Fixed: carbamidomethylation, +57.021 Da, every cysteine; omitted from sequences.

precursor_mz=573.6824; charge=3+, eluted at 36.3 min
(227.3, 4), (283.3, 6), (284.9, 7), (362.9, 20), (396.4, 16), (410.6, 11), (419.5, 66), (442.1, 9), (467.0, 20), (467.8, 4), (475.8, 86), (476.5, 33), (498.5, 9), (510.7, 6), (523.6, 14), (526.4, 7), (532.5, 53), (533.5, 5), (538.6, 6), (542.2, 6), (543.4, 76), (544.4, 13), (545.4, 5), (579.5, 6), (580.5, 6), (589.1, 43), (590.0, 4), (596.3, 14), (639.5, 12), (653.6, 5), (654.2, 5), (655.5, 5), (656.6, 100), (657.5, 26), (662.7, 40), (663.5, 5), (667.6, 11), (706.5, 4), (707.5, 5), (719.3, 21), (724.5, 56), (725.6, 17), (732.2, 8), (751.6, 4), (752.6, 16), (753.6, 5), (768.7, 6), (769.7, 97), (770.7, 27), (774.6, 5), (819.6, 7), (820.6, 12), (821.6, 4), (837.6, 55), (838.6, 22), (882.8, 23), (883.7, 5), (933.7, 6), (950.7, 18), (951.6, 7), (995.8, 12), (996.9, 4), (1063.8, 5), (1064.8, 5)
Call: QQEPIQILLIFLQK[Label:13C(6)15N(2)]
Confidence: almost certain
Modified residues: a heavy SILAC label on K14
Chemical formula: C75[13C]6H135N17[15N]2O21
Monoisotopic mass: 1718.0222 Da
Error: +1.8 ppm
Share of listed intensity explained: 89%
Cleavages seen: 10 of 13
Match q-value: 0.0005
Neutral mass: 1718.025 Da
Order taken from the database: P4-I5, Q13-K14
Interpreted peaks: 283.3 (y2); 362.9 (b6^2); 396.4 (y3); 410.6 (b7-H2O^2); 419.5 (b7^2); 442.1 (y7^2); 467.0 (b8-H2O^2); 475.8 (b8^2); 498.5 (y8^2); 523.6 (b9-H2O^2); 532.5 (b9^2); 543.4 (y4); 544.4 (y4 13C); 589.1 (b10^2); 596.3 (b5); 639.5 (y5-NH3); 653.6 (b11-H2O^2); 656.6 (y5); 657.5 (y5 13C); 662.7 (b11^2); 667.6 (y11^2); 706.5 (b6-H2O); 707.5 (b6-NH3); 719.3 (b12^2); 724.5 (b6); 725.6 (b6 13C); 732.2 (y12^2); 751.6 (y6-H2O); 752.6 (y6-NH3); 753.6 (y6-NH3 13C); 769.7 (y6); 770.7 (y6 13C); 819.6 (b7-H2O); 820.6 (b7-NH3); 821.6 (b7-NH3 13C); 837.6 (b7); 838.6 (b7 13C); 882.8 (y7); 883.7 (y7 13C); 950.7 (b8); 951.6 (b8 13C); 995.8 (y8); 996.9 (y8 13C); 1063.8 (b9)

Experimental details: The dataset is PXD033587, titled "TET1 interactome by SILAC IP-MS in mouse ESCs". Species sampled: Mus musculus. Conditions of this sample: material: embryonic stem cells; silac mix: empty vector IP (light) vs Tet1 FLAG IP (heavy). For digestion, trypsin was used. Fragmentation: CID; instrument: LTQ Orbitrap Velos. Fragments were measured at unit resolution, so match them within 0.5 m/z.